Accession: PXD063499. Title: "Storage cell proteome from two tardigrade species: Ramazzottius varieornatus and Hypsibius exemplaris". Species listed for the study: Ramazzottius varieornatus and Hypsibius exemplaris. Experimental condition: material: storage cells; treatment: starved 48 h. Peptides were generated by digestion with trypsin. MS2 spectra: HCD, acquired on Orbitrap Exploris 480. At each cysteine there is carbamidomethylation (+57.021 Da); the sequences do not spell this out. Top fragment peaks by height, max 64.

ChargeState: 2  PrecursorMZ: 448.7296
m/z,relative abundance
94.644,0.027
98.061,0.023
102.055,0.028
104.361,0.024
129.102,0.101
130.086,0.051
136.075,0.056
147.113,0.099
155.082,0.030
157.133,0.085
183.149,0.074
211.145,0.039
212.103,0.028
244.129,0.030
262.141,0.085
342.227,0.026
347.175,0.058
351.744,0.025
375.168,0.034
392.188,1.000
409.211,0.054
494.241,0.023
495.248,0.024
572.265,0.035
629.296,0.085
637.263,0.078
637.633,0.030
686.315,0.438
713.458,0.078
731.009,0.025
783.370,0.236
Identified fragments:
- 147.113: y1 +K
- 262.141: y2 +D
- 409.211: y3 +F
- 629.296: y5 +GY
- 686.315: y6 +G
- 783.370: y7 +P
- 392.188: y7^2
- 211.145: b2 +LP
- 129.102: y1-H2O
- 130.086: y1-NH3
- 244.129: y2-H2O
- 183.149: a2
- 155.082: internal-PG
- 212.103: internal-PGG
- 375.168: internal-PGGY
- 637.263: internal-PGGYFD
- 136.075: imm(Y)
Best candidate: LPGGYFDK - 99%
Matched intensity: 83%
Backbone bonds with an ion: 6 of 7